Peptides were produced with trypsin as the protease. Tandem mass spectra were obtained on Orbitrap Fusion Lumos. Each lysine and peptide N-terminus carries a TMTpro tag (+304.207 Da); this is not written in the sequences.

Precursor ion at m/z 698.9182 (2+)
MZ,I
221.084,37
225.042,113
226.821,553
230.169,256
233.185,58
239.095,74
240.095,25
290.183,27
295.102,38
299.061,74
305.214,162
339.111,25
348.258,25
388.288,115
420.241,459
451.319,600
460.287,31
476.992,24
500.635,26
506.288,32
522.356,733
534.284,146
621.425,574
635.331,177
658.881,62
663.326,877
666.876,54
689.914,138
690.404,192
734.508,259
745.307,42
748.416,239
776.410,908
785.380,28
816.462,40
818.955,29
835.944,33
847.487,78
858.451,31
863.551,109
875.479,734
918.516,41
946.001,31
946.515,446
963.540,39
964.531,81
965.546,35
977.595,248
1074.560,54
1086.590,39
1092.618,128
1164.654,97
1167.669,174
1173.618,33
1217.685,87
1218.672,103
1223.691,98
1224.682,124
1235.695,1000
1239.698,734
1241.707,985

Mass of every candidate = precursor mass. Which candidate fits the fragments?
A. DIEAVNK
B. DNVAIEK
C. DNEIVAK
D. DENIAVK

Choice C, DNEIVAK. b and y ions matched to peaks: 4 for A, 6 for B, 12 for C and 8 for D.

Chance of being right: 99%
Peak identities: 305.214 (cleaved tag); 420.241 (b1); 451.319 (y1); 506.288 (a2); 522.356 (y2); 534.284 (b2); 621.425 (y3); 635.331 (a3); 663.326 (b3); 689.914 (precursor-H2O++); 690.404 (precursor-NH3++); 734.508 (y4); 748.416 (a4); 776.410 (b4); 847.487 (a5); 858.451 (b5-NH3); 863.551 (y5); 875.479 (b5); 918.516 (a6); 946.515 (b6); 977.595 (y6)